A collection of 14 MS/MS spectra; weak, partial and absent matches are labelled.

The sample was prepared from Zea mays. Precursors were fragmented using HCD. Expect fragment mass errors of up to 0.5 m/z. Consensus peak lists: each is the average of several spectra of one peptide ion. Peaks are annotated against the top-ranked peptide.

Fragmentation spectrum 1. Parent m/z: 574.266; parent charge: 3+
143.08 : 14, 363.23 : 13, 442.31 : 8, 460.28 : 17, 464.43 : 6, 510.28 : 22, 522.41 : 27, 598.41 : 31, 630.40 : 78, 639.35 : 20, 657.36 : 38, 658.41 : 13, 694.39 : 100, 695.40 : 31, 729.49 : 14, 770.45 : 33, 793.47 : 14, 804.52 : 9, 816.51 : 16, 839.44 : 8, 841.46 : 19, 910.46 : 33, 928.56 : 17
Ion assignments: y6 = 694.39, y7 +V = 793.47, b4 = 510.28, b5 +F = 657.36, b6 +L = 770.45, b7 +A = 841.46, b8 +S = 928.56, b3-18 = 363.23, b5-18 = 639.35, b8-18 = 910.46, b5+i = 658.41, y6+i = 695.40
Suggested sequence: ENHEFLASVGLDDM[Oxidation]K [fairly confident]

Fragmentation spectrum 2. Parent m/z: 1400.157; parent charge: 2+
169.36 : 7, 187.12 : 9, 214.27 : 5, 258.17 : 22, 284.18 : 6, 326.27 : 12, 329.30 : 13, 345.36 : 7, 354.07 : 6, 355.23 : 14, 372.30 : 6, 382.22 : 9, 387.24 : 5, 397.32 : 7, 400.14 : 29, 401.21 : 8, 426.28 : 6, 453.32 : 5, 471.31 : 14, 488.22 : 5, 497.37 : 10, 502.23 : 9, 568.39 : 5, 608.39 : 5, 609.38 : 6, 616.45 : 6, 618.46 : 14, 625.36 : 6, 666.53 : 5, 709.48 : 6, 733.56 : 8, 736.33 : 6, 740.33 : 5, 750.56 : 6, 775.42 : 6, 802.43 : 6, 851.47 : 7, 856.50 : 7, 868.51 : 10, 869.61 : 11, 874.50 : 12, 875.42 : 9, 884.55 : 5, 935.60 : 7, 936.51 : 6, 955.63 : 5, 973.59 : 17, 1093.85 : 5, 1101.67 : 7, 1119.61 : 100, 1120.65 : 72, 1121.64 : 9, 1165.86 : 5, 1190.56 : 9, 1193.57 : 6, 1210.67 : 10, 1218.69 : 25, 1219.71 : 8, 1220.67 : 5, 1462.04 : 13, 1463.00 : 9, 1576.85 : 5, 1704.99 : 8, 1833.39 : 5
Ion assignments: y3 +VVK = 345.36, y5 +SW = 618.46, y6 +D = 733.56, y8 +SD = 935.60, y10 +PS = 1119.61, y11 +V = 1218.69, y15 = 1576.85, y17 +GA = 1704.99, b2 +DA = 187.12, b3 +A = 258.17, b4 +A = 329.30, b5 +A = 400.14, b6 +A = 471.31, b7 +P = 568.39, y10-18 = 1101.67, b5-18 = 382.22, b6-18 = 453.32, a5 = 372.30, b5+i = 401.21, y10+i = 1120.65, y11+i = 1219.71
Suggested sequence: DAAAAAPLDGNGAGADGSVVPSSDDSWVVK [confident]

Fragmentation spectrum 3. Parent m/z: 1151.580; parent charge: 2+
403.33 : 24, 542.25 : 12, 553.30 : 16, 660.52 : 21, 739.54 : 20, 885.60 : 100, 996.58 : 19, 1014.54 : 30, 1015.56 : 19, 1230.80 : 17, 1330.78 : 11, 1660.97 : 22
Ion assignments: y4 = 403.33, y7 +SGI = 660.52, y10 +PGA = 885.60, y11 +E = 1014.54, y15 = 1330.78, y19 = 1660.97, y11-18 = 996.58, y11+i = 1015.56
Suggested sequence: EVVAAATASDGTAGSEPGASGIAGKK [tentative]

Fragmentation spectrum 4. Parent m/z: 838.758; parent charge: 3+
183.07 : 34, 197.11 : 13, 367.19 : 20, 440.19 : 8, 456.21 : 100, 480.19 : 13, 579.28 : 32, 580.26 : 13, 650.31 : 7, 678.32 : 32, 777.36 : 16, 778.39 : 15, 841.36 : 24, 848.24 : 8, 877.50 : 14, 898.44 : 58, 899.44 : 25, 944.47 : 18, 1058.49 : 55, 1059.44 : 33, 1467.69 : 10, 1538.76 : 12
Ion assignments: y4 = 456.21, y7 +WAQ = 841.36, y8 +G = 898.44, y9 +C[Carbamidomethyl] = 1058.49, y12 +DFF = 1467.69, y13 +A = 1538.76, b9 = 877.50, b2-17 = 183.07, y8+i = 899.44, y9+i = 1059.44
Suggested sequence: AQPDPVVAVVADFFC[Carbamidomethyl]GWAQPLAR [fairly confident]

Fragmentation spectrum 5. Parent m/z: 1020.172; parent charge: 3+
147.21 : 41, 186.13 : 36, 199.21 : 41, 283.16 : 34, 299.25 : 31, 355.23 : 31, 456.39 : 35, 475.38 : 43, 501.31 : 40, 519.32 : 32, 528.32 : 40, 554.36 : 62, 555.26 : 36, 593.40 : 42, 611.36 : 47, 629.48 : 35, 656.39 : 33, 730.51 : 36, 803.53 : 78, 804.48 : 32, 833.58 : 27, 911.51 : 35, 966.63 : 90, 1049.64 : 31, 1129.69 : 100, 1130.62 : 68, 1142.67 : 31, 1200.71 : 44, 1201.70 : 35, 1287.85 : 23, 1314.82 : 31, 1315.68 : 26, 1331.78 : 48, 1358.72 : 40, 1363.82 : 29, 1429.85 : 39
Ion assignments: y1 +K = 147.21, y4 +LSQ = 475.38, y7 +TNL = 803.53, y8 +Y = 966.63, y9 +Y = 1129.69, y11 +NA = 1314.82, y12 +D = 1429.85, b6 = 501.31, b4-18 = 299.25, b7-18 = 554.36, y10 or b13 = 1200.71, y7+i = 804.48, y9+i = 1130.62, y11+i = 1315.68
Suggested sequence: AGSTALAPLDTTTPNAFDNAYYTNLLSQK [fairly confident]

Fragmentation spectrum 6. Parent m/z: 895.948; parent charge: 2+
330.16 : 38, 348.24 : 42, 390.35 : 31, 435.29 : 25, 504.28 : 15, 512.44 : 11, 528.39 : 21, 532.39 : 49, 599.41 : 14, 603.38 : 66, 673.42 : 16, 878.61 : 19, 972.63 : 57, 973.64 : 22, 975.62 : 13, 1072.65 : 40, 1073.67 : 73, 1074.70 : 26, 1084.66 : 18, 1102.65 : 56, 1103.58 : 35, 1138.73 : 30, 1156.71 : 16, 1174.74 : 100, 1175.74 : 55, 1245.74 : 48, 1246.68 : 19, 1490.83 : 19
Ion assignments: y4 = 390.35, y6 +AA = 532.39, y7 +A = 603.38, y11 = 972.63, y12 +T = 1073.67, y13 +T = 1174.74, y14 +A = 1245.74, y17 +GTS = 1490.83, y13-18 = 1156.71, b6-18 = 528.39, b7-18 = 599.41, y11+i = 973.64, y12+i = 1074.70, y13+i = 1175.74, y14+i = 1246.68
Suggested sequence: AQTGTSATTAAQVAAADAGK [fairly confident]

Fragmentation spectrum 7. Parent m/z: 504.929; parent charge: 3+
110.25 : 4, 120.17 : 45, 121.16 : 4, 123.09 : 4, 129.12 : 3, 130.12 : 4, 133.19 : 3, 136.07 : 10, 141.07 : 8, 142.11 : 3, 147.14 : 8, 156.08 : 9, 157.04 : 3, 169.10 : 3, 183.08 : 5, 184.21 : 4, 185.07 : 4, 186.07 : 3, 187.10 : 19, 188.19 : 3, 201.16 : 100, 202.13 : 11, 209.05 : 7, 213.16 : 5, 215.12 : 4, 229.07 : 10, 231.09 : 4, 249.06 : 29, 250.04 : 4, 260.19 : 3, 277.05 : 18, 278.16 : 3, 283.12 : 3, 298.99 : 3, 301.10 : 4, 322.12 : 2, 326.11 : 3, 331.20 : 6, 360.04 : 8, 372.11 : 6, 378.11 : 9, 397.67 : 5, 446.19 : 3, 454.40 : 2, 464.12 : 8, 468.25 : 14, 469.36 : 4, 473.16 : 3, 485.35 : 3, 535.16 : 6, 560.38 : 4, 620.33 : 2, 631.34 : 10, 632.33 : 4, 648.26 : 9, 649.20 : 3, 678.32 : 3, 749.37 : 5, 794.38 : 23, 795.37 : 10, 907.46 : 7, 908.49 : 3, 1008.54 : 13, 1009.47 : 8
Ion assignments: y1 +K = 147.14, y2 +L = 260.19, y3 +A = 331.20, y4 +H = 468.25, y5 +Y = 631.34, y6 +Y = 794.38, y6(2+) = 397.67, y7 +I = 907.46, y7(2+) = 454.40, y8 +T = 1008.54, b2 +DI = 229.07, y1-18 = 129.12, a2 = 201.16, immonium F = 120.17, immonium Y = 136.07, y4+i = 469.36, y5+i = 632.33, y6+i = 795.37, y7+i = 908.49, y8+i = 1009.47
Suggested sequence: DIFETIYYHALK [confident]

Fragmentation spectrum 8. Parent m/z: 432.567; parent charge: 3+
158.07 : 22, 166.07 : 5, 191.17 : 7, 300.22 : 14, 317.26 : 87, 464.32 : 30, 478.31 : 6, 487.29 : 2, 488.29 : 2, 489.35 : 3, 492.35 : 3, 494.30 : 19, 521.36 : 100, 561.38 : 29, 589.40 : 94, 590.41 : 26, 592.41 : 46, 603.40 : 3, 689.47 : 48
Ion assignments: y3 +AAR = 317.26, y4 +F = 464.32, y5 +G = 521.36, y6 +A = 592.41, y7 +P = 689.47, b4 = 494.30, b11(2+) = 561.38, y1-17 = 158.07, y3-17 = 300.22, b5-18 = 589.40, b5-18+i = 590.41
Suggested sequence: ENLHLPAGFAAR [confident]

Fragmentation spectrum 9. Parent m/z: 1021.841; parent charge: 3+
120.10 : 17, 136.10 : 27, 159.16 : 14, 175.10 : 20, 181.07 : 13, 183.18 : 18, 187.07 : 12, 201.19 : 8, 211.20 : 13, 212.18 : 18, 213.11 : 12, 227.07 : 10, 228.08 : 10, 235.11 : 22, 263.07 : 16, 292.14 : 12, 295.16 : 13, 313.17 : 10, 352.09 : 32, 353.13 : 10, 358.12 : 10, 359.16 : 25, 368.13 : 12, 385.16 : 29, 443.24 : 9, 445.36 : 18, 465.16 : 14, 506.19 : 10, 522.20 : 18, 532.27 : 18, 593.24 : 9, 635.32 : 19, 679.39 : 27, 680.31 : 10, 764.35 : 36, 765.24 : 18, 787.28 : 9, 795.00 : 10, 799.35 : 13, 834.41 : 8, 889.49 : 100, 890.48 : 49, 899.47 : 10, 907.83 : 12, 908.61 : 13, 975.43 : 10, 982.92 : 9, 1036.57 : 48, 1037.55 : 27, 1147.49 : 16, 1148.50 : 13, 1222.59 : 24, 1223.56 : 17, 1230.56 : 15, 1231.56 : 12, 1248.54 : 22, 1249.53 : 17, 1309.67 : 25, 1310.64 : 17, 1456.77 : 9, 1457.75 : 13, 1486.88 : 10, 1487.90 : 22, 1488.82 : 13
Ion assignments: y1 +R = 175.10, y3 +PL = 385.16, y4 +F = 532.27, y5 +F = 679.39, y7 +PI = 889.49, y7(2+) = 445.36, y8 +F = 1036.57, y9 +W = 1222.59, y10 +S = 1309.67, y11 +F = 1456.77, y14(2+) +PN[Deamidated]M[Oxidation] = 908.61, b3 +DVH = 352.09, b4 +L = 465.16, b5 +G = 522.20, b6 +I = 635.32, b7 +E = 764.35, b9 +PN = 975.43, b11 +TA = 1147.49, b12 +T = 1248.54, b12-18 = 1230.56, a2 = 187.07, immonium F = 120.10, immonium W = 159.16, b3+i = 353.13, y5+i = 680.31, b7+i = 765.24, y7+i = 890.48, y8+i = 1037.55, b11+i = 1148.50, y9+i = 1223.56, b12+i = 1249.53, y10+i = 1310.64
Suggested sequence: DVHLGIEPNTATPN[Deamidated]M[Oxidation]FSWFPIFFPLR [fairly confident] / DVHLGIEPN[Deamidated]TATPNM[Oxidation]FSWFPIFFPLR [doubtful]
Localization is not certain.

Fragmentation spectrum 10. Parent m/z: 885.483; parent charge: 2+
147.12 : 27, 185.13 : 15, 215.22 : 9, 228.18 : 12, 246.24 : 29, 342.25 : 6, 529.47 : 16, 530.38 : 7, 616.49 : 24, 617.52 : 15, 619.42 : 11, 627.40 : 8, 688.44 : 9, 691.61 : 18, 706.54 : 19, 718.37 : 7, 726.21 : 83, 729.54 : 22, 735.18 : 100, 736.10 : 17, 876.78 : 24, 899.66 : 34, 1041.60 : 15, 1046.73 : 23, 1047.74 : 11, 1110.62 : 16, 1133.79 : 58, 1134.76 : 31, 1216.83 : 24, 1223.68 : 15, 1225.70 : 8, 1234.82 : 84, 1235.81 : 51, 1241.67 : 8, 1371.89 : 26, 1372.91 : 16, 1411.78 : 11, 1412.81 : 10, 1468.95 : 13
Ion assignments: y1 +K = 147.12, y2 +V = 246.24, y5 +LGL = 529.47, y6 +S = 616.49, y7 +L = 729.54, y9 +GI = 899.66, y10 +F = 1046.73, y11 +S = 1133.79, y12 +T = 1234.82, y13 +H = 1371.89, y14 +P = 1468.95, y14(2+) = 735.18, b9 = 1041.60, b11 +LS = 1241.67, b13 +LG = 1411.78, y2-18 = 228.18, y3-17 = 342.25, y12-18 = 1216.83, y14-18(2+) = 726.21, b5-18 = 619.42, b11-18 = 1223.68, b13(2+) or b6-18 = 706.54, precursor-18(2+) = 876.78, y5+i = 530.38, y10+i = 1047.74, y11+i = 1134.76, y12+i = 1235.81, y13+i = 1372.91, b13+i = 1412.81
Suggested sequence: DWPHTSFGILSLGLVK [confident]

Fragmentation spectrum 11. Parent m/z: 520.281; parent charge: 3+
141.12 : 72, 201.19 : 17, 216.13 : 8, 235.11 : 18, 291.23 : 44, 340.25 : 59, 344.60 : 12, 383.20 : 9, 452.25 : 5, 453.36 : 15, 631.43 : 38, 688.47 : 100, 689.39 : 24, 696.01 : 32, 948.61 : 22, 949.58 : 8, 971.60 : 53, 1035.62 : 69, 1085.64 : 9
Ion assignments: y3 +GSK = 291.23, y6 +FHL = 688.47, y6(2+) = 344.60, y8 +M[Oxidation]L = 948.61, y9 +S = 1035.62, y11(2+) +LL = 631.43, y12(2+) +E = 696.01, y2-18 = 216.13, a2 = 141.12, a4 = 383.20, y6+i = 689.39, y8+i = 949.58
Suggested sequence: APELLSM[Oxidation]LFHLGSK [fairly confident]

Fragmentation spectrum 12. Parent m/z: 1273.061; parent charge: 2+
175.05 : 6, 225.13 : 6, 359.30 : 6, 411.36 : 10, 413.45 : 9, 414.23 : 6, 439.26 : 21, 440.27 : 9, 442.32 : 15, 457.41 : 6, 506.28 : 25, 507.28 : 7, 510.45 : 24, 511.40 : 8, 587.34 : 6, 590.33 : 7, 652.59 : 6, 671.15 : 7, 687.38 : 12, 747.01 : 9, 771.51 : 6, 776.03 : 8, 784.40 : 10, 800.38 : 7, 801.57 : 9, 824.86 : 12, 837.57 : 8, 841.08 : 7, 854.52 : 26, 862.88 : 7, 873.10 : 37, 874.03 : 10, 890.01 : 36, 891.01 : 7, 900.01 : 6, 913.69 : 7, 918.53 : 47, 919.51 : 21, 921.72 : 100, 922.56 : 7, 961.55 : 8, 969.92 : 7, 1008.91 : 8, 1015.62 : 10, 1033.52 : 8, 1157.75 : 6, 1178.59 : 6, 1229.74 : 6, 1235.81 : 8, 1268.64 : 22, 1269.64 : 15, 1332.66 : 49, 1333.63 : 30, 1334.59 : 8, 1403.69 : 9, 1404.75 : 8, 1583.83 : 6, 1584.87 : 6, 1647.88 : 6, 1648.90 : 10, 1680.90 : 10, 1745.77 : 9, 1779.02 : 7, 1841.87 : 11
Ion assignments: y1 +R = 175.05, y3 +PS = 359.30, y4 +M[Oxidation] = 506.28, y8 = 918.53, y9 +D = 1033.52, y12 +PSD = 1332.66, y13 +A = 1403.69, y14(2+) +F = 776.03, y15 +P = 1647.88, y15(2+) = 824.86, y16(2+) +P = 873.10, y17 +P = 1841.87, y17(2+) = 921.72, b6 = 590.33, b8 +NP = 801.57, y9-18 = 1015.62, b7-17 = 687.38, b8-17 = 784.40, y4+i = 507.28, y8+i = 919.51, y12+i = 1333.63, y13+i = 1404.75
Suggested sequence: DTSTANNPPPFAPSDDPTVDM[Oxidation]PSR [confident]

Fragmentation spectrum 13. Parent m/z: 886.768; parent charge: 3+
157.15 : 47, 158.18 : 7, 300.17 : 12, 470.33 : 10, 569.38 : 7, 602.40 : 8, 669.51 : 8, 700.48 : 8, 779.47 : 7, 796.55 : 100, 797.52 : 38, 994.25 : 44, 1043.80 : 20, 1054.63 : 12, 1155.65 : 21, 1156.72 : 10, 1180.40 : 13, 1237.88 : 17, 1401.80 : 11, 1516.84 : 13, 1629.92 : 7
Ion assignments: y5 = 602.40, y7 +PP = 796.55, y9 +EE = 1054.63, y10 +T = 1155.65, y12 +VF = 1401.80, y13 +D = 1516.84, y14 +L = 1629.92, y18(2+) = 994.25, y19(2+) +V = 1043.80, y22(2+) +N[Deamidated]GT = 1180.40, y23(2+) +D = 1237.88, b3 +ALD = 300.17, y7-17 = 779.47, y10-18(2+) = 569.38, a2 = 157.15, y7+i = 797.52, y10+i = 1156.72
Suggested sequence: ALDN[Deamidated]GTVSQAALDVFTEEPPPRDSK [leaning] / ALDNGTVSQ[Deamidated]AALDVFTEEPPPRDSK [doubtful]
Localization is not certain.

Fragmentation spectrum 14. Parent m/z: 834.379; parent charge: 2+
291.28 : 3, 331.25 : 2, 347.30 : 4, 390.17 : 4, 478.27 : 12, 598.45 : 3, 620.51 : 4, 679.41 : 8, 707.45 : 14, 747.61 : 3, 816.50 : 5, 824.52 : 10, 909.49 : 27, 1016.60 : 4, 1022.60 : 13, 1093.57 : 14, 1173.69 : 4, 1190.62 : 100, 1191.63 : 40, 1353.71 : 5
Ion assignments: y6 = 707.45, y8 +SD = 909.49, y9 +L = 1022.60, y10 +A = 1093.57, y11 +P = 1190.62, y12 +Y = 1353.71, b4 = 478.27, y11-17 = 1173.69, y11+i = 1191.63
Suggested sequence: AENYPALSDNTSTER [fairly confident]